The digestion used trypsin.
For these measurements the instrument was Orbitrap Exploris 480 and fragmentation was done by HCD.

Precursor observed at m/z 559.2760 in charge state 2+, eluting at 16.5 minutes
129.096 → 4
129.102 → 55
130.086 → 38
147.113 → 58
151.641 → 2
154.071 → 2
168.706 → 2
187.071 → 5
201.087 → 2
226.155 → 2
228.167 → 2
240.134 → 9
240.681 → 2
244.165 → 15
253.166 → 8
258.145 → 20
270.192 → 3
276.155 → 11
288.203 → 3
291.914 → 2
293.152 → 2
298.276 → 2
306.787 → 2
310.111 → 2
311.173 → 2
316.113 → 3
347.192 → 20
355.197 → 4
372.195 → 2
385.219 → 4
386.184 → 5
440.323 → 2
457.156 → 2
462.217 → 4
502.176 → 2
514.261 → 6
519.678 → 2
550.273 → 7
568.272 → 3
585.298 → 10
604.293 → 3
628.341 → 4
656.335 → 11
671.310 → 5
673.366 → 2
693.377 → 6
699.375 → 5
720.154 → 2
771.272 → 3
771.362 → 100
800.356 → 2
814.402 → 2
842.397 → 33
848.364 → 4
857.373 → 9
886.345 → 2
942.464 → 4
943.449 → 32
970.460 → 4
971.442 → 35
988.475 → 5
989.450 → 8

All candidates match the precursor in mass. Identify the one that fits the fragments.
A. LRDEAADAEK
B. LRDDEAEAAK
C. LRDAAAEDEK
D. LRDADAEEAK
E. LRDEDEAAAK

The answer is A, LRDEAADAEK. The b and y ion matches total 16 for A, 5 for B, 7 for C, 8 for D and 7 for E.

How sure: confident, 99%
Fragment assignments: 129.102 = y1-H2O, 130.086 = y1-NH3, 147.113 = y1, 187.071 = int(AD), 201.087 = int(EA), 253.166 = b2-NH3, 258.145 = y2-H2O, 270.192 = b2, 276.155 = y2, 293.152 = b5^2, 316.113 = int(DEA), 347.192 = y3, 385.219 = b3, 386.184 = b7^2, 462.217 = y4, 514.261 = b4, 550.273 = precursor-H2O^2, 568.272 = b5-NH3, 585.298 = b5, 604.293 = y6, 628.341 = a6, 656.335 = b6, 771.362 = b7, 814.402 = a8, 842.397 = b8, 848.364 = y8, 943.449 = a9, 971.442 = b9